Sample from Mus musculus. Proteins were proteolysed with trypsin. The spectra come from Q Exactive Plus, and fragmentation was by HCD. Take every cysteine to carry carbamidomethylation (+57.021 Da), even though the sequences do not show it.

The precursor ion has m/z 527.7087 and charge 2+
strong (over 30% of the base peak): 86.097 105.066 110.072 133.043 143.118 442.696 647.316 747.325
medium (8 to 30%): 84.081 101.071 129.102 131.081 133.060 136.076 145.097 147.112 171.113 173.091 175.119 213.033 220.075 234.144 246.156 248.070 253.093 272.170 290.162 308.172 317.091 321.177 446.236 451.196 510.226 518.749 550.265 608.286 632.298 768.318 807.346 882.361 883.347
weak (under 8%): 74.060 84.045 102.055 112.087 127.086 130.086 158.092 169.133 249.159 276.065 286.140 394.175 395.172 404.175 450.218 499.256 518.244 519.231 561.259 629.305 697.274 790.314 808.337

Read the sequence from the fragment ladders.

Precursor record: m/z 527.7087 | charge 2+ | neutral mass 1053.403 Da.

y ladder from the C-terminus, baseline water + proton = 19.018:
y1 147.112: +128.094 = K
y2 234.144: +87.032 = S
y3 394.175: +160.031 = C(+57.02)
y4 451.196: +57.021 = G
y5 550.265: +99.069 = V
y6 647.316: +97.051 = P
y7 807.346: +160.030 = C(+57.02)
Difference between MH+ and the last y ion: 247.06 = a gap that may be C(+57.02) + S (this step gives no order)

So far the sequence reads {247.06}CPVGCSK, with masses in place of the unread parts.

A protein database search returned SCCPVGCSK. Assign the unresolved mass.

247.06: SC(+57.02), 247.063 by calculation
Its calculated mass is 1053.404 Da, and the precursor gives 1053.403.

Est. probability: 0.99
What each peak is: [(84.08, "imm. K-NH3"), (129.10, "y1-H2O"), (130.09, "y1-NH3"), (133.04, "imm. C(cam)"), (147.11, "y1"), (220.08, "a2"), (234.14, "y2"), (248.07, "b2"), (394.18, "y3"), (395.17, "y7-H2O++"), (404.18, "y7++"), (451.20, "y4"), (550.27, "y5"), (629.31, "y6-H2O"), (647.32, "y6"), (790.31, "y7-NH3"), (807.35, "y7")]